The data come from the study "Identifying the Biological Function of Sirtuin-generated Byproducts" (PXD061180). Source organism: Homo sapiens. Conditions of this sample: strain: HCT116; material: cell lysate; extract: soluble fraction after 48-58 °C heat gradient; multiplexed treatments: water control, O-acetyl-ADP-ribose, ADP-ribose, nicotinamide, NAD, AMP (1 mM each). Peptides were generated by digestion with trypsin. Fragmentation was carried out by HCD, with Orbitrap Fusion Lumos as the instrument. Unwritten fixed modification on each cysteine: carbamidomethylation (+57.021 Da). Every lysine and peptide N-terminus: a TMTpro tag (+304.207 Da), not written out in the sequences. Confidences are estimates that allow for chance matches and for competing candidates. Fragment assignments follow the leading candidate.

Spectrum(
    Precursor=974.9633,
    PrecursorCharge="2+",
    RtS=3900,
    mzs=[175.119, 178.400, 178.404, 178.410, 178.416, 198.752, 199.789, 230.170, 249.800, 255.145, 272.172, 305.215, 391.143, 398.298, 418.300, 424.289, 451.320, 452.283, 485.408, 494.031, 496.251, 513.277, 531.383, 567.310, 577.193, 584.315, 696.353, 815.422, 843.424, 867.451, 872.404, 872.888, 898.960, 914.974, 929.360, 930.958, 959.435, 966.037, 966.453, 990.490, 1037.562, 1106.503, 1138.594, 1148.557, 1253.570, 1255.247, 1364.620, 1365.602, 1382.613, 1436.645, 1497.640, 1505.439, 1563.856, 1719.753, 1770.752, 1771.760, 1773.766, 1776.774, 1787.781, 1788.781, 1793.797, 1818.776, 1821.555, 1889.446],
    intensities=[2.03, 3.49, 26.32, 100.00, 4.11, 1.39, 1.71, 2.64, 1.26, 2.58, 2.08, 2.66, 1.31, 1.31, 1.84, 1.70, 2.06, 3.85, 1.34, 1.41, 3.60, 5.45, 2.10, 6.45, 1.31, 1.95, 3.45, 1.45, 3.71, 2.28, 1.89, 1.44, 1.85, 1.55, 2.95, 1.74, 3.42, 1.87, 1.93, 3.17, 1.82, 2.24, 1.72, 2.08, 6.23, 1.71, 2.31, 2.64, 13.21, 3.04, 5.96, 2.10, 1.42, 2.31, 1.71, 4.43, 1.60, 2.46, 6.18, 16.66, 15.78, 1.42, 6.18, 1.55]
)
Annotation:
175.119: y1
255.145: y2-NH3
272.172: y2
305.215: cleaved tag
424.289: a1
452.283: b1
496.251: y5-NH3
513.277: y5
567.310: b2
584.315: y6
696.353: b3
815.422: a4
843.424: b4
872.404: y9
959.435: y10
966.453: prec-NH3++
990.490: b5
1106.503: y11
1148.557: b7
1253.570: y12
1365.602: b9
1382.613: y13
1436.645: b10
1497.640: y14
Interpretation: FDEFFSAGCAPGSPR (0.99)
Mods: only the fixed ones
Chemical formula: C81[13C]7H126N20[15N]2O26S
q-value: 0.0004
From protein: Serotransferrin (TF, Q29443)
Species: Bos taurus
Neutral mass: 1947.912 Da
Order not shown by the fragments: G8-C9, P11-S13